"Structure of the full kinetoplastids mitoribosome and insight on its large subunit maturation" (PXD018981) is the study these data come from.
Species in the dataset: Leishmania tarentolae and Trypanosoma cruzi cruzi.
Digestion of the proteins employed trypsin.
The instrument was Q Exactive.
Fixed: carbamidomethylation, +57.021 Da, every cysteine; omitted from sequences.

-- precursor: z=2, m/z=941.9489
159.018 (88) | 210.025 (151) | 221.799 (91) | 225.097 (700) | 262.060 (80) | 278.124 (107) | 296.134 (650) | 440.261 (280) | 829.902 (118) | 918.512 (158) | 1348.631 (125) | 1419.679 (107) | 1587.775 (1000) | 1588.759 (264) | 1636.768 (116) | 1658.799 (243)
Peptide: SHAPAADEADYTTIPAPR
P(correct): 90%
Runners-up: n/a
Elemental formula: C81H123N23O29
Mass error: -1.3 ppm
Intensity explained: 82%
Backbone bonds with an ion: 6 of 17
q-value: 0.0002
Measured neutral mass: 1881.883 Da
Order taken from the database: S1-H2, P4-A5, D7-D10, Y11-I14, P15-R18
Peak annotations: 225.10 b2, 278.12 b3-18, 296.13 b3, 440.26 y4, 829.90 y16^2, 918.51 y8, 1348.63 y12, 1419.68 y13, 1587.78 y15, 1658.80 y16